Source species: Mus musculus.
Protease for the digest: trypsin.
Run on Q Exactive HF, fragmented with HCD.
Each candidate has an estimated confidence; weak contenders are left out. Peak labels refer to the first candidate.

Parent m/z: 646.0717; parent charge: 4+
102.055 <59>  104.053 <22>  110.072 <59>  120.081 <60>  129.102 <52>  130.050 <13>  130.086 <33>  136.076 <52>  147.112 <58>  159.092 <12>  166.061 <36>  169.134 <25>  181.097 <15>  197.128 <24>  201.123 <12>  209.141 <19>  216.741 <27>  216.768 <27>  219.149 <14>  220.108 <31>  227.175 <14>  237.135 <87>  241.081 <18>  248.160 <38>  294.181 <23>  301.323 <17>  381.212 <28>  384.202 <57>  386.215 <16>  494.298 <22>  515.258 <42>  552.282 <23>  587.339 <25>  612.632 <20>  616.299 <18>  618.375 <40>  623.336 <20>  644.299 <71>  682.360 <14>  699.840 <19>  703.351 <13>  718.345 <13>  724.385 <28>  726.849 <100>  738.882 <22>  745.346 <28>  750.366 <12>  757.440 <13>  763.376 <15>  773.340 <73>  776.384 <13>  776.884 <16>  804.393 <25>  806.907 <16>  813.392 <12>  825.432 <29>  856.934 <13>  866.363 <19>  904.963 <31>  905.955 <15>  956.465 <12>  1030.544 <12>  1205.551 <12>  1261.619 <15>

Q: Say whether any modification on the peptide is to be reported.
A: None to report.

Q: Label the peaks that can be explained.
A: 147.112 y1; 294.181 y2; 381.212 y3; 494.298 y4; 623.336 y5; 724.385 y6; 825.432 y7; 956.465 y8; 1261.619 y11; 699.840 y12^2; 750.366 y13^2; 806.907 y14^2; 904.963 y16^2; 386.215 b4; 515.258 b5; 644.299 b6; 773.340 b7; 813.392 b15^2; 763.376 b21^3; 129.102 y1-18; 130.086 y1-17; 804.393 b15-18^2; 745.346 a7; 169.134 int(PV-28); 197.128 int(PV); 201.123 int(IS); 102.055 E immonium; 104.053 M immonium; 110.072 H immonium; 120.081 F immonium

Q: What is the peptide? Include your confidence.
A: GRTAEEEPVITHGFTMTTEISFK
Estimated probability: 0.99

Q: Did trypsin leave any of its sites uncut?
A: It contains 1, located after R2.

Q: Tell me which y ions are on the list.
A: y1, y2, y3, y4, y5, y6, y7, y8, y11, y12, y13, y14 and y16.

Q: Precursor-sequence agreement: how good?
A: The m/z should be 646.0705 in theory, so the error is +1.8 ppm.